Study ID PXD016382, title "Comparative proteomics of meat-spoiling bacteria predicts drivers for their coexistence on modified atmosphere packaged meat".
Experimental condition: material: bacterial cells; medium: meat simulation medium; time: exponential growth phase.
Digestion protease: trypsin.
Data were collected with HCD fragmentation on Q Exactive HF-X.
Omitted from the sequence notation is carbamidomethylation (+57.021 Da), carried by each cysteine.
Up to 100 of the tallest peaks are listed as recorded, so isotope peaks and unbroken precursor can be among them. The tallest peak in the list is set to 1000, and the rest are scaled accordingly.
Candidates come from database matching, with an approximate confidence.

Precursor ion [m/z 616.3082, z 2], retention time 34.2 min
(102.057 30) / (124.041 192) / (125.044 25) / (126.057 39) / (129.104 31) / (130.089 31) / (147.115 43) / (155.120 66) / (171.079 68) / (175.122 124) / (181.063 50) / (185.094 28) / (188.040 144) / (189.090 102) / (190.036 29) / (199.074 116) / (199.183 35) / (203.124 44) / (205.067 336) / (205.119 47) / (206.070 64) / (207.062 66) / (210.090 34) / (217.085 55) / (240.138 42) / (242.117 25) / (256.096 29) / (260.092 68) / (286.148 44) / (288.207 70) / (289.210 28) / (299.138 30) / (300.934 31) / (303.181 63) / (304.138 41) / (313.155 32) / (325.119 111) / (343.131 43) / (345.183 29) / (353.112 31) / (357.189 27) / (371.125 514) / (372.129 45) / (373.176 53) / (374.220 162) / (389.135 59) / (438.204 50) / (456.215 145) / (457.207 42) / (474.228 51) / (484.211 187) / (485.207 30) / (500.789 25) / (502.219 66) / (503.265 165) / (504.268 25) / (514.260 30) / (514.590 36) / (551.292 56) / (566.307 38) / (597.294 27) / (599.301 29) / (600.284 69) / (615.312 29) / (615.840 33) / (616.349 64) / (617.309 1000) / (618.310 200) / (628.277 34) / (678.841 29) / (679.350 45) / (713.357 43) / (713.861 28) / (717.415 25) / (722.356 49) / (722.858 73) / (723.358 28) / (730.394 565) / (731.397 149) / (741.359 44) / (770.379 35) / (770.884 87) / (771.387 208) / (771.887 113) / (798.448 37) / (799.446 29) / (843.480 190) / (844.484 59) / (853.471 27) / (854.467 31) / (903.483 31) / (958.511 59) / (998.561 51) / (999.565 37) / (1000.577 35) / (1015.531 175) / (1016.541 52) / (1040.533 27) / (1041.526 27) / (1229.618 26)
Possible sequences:
- ESGDLINEAQR - 99%
Mods: none | Elemental formula: C49H82N16O21 | Monoisotopic mass: 1230.5840 Da | Share of listed intensity explained: 40% | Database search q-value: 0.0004 | Measured neutral mass: 1230.602 Da | Stretches of unproven order: E1-S2, I6-N7
Interpreted peaks: 175.122 [y1], 303.181 [y2], 374.220 [y3], 503.265 [y4], 730.394 [y6], 843.480 [y7], 958.511 [y8], 1015.531 [y9], 217.085 [b2], 389.135 [b4], 502.219 [b5], 357.189 [y3-NH3], 599.301 [y5-H2O], 600.284 [y5-NH3], 199.074 [b2-H2O], 256.096 [b3-H2O], 371.125 [b4-H2O], 484.211 [b5-H2O], 597.294 [b6-H2O], 102.057 [a1], 189.090 [a2], 474.228 [a5], 260.092 [SGD internal], 373.176 [SGDL internal], 372.129 [b4-H2O M+1], 504.268 [y4 M+1], 731.397 [y6 M+1], 844.484 [y7 M+1], 1016.541 [y9 M+1]